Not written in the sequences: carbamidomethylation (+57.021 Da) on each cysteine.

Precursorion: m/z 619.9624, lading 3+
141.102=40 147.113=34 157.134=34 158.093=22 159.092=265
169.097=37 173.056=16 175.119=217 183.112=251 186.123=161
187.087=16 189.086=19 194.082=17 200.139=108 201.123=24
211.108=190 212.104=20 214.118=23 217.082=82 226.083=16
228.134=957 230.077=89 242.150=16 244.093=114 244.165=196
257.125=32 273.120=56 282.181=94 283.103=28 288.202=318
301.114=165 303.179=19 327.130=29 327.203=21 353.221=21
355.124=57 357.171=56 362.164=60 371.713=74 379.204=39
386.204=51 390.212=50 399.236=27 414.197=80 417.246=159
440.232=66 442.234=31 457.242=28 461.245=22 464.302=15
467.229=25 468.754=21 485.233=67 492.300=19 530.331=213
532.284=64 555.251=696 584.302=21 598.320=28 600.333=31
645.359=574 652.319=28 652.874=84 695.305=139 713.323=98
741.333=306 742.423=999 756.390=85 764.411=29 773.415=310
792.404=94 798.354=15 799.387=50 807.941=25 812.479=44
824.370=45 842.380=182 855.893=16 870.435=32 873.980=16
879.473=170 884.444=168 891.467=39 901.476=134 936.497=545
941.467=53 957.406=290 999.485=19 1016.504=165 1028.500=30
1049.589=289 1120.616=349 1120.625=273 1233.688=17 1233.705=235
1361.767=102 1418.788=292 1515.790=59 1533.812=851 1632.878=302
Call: (+26)-REGADWTDQQDLELR
Est. probability: 0.75
Labelled peaks:
- y1-NH3, 158.093
- imm W, 159.092
- y1, 175.119
- b4-NH3 2+, 212.104
- internal GAD, 244.093
- y2, 288.202
- b6-H2O 2+, 362.164
- y3-H2O, 399.236
- y3, 417.246
- y7-H2O 2+, 442.234
- internal QQDL, 485.233
- y4, 530.331
- b5, 555.251
- y5, 645.359
- y10 2+, 652.319
- b6, 741.333
- y6-NH3, 756.390
- y6, 773.415
- b7-H2O, 824.370
- b7, 842.380
- y7-NH3, 884.444
- y7, 901.476
- b8, 957.406
- y8-NH3, 999.485
- y8, 1016.504

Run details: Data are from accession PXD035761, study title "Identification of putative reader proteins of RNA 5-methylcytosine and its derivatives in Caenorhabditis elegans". Species of origin: Caenorhabditis elegans. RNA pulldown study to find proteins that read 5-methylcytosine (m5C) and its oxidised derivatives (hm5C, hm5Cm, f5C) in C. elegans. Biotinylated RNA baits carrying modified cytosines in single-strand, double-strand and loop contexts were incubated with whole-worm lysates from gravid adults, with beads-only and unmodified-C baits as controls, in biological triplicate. Recorded for this sample: material: whole worm lysate, RNA bait pulldown; time: gravid adult; medium: NGM plates with E. coli HB101. The peptides come from proteins digested with trypsin. Run on Q Exactive. The software merged each recognised isotope cluster into one peak at charge 1.